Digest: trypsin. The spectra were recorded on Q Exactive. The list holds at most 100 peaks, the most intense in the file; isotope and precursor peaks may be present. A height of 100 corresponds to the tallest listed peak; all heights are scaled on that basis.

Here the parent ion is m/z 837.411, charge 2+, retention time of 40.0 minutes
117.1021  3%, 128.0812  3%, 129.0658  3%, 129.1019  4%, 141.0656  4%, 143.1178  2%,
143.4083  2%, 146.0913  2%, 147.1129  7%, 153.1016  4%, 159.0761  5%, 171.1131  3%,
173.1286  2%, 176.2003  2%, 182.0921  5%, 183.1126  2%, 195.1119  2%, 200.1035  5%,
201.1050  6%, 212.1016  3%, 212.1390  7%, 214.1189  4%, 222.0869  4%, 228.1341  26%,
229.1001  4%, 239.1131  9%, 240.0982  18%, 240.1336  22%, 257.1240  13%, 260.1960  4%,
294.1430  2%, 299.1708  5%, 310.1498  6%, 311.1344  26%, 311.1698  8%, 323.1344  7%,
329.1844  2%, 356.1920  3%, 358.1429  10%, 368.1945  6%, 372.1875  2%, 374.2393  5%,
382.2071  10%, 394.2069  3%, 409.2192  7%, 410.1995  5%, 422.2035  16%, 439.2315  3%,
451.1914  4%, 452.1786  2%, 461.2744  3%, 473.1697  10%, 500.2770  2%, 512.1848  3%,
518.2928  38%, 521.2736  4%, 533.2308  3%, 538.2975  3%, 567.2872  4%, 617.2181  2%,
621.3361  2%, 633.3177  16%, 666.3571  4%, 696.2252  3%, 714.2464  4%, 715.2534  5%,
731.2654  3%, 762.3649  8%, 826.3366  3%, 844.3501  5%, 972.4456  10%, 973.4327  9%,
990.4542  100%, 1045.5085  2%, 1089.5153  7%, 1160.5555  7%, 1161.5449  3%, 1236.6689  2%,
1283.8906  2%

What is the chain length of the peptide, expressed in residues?
16 residues in total.

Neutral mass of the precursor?
1672.807 Da, found by subtracting 1.00728 from the m/z and multiplying the difference by 2.

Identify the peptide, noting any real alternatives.
GTVQQAVPMEDGSNLK
Probability correct: 99%
Alternative assignments: none found

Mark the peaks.
y1-H2O = 129.1019, b2-H2O = 141.0656, int AV-CO = 143.1178, y1 = 147.1129, b2 = 159.0761, int AV = 171.1131, int QA = 200.1035, int PM-CO = 201.1050, int VQ = 228.1341, int PM = 229.1001, b3-H2O = 240.1336, int QQ = 257.1240, y2 = 260.1960, int QAV = 299.1708, int VQQ = 356.1920, int PME = 358.1429, b4-H2O = 368.1945, int GSNL = 372.1875, y3 = 374.2393, y4 = 461.2744, int PMED = 473.1697, y5-H2O = 500.2770, y5 = 518.2928, b6-H2O = 567.2872, int PMEDGS = 617.2181, y6 = 633.3177, b7-H2O = 666.3571, y7 = 762.3649, y9-H2O = 972.4456, y9-NH3 = 973.4327, y9 = 990.4542, y10 = 1089.5153, y11 = 1160.5555

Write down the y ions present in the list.
y1, y2, y3, y4, y5, y6, y7, y9, y10 and y11.

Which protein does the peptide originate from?
C-terminal processing peptidase (ctpB, A0A0B6AQH8), residues 334 to 349.

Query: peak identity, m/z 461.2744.
m/z 461.2744 is assigned as y4, that is, the last 4 residues (SNLK), charge 1+.

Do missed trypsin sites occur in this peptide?
None were missed.